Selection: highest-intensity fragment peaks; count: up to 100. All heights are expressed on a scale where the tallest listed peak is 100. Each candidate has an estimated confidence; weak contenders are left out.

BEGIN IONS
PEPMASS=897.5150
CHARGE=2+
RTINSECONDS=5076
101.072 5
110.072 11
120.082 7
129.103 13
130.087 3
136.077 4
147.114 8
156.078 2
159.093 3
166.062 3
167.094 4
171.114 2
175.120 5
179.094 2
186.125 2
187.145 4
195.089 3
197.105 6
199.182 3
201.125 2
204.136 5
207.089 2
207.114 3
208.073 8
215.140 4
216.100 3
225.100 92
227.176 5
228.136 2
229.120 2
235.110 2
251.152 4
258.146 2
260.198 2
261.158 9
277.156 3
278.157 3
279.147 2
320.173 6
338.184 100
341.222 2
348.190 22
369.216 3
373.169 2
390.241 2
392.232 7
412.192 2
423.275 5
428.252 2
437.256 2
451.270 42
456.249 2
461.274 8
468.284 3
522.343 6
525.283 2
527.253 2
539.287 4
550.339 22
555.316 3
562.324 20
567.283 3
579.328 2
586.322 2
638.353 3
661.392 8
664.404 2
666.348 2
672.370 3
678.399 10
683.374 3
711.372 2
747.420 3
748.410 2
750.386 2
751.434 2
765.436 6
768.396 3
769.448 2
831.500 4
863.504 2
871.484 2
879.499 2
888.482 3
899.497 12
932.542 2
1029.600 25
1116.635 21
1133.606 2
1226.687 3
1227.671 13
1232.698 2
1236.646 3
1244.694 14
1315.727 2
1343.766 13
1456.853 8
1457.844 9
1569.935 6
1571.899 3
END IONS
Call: SHLLVQSPTGLVTISGGK, 99%
Elemental formula: C79H136N22O25
Precursor mass error: +6.0 ppm
Source protein: Glycerol-3-phosphate dehydrogenase (GUT2, A0A1D8PMP1)
Organism: Candida albicans
Annotation: 147.114 [y1], 204.136 [y2], 261.158 [y3], 348.190 [y4], 461.274 [y5], 562.324 [y6], 661.392 [y7], 831.500 [y9], 932.542 [y10], 1029.600 [y11], 1116.635 [y12], 1244.694 [y13], 1343.766 [y14], 1456.853 [y15], 1569.935 [y16], 225.100 [b2], 338.184 [b3], 451.270 [b4], 550.339 [b5], 678.399 [b6], 765.436 [b7], 1232.698 [b12], 129.103 [y1-H2O], 130.087 [y1-NH3], 186.125 [y2-H2O], 1226.687 [y13-H2O], 1227.671 [y13-NH3], 207.089 [b2-H2O], 320.173 [b3-H2O], 747.420 [b7-H2O], 748.410 [b7-NH3], 197.105 [a2], 423.275 [a4], 522.343 [a5], 171.114 [internal-GL], 187.145 [internal-TI-CO], 199.182 [internal-LL-CO], 201.125 [internal-VT], 215.140 [internal-TI], 216.100 [internal-QS], 227.176 [internal-LL], 228.136 [internal-VQ], 251.152 [internal-HL], 258.146 [internal-ISG], 341.222 [internal-LVQ], 369.216 [internal-PTGL], 428.252 [internal-LVQS], 468.284 [internal-PTGLV], 101.072 [imm(Q)], 110.072 [imm(H)], 1457.844 [y15 iso1]

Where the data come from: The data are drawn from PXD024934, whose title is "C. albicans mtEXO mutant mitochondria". Sampled organism(s): Candida albicans. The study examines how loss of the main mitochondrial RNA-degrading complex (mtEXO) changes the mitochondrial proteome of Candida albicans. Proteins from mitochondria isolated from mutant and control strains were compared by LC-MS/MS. The sample: material: isolated mitochondria; extract: FASP trypsin digest. enzyme=trypsin. The fragmentation method was HCD, and the measurements were made on LTQ Orbitrap Elite.